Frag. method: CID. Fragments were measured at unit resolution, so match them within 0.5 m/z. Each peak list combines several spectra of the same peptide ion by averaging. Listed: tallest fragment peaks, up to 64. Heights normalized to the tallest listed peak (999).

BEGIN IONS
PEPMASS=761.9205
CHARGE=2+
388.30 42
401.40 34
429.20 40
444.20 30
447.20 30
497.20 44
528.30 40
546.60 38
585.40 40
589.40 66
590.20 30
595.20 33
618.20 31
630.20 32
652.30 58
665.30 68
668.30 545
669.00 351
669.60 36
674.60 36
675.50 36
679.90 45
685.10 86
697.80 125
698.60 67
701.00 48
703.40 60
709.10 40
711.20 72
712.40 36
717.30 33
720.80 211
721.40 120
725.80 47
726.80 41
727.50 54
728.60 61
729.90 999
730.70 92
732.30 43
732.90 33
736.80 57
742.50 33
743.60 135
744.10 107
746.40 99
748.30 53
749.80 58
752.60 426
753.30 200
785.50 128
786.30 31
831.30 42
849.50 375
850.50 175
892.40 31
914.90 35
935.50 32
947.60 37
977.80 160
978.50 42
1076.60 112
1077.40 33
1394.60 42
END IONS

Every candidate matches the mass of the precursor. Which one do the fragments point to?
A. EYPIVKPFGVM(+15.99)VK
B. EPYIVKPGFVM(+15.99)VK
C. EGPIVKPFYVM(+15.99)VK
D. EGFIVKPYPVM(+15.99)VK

D, i.e. EGFIVKPYPVM(+15.99)VK.

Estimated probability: 99%
Fragment ions:
589.40 y5
752.60 y6
849.50 y7
977.80 y8
1076.60 y9
669.00 y11(2+)
697.80 y12(2+)
447.20 b4
674.60 b6
429.20 b4-18
528.30 b5-18
743.60 a7
850.50 y7+i
1077.40 y9+i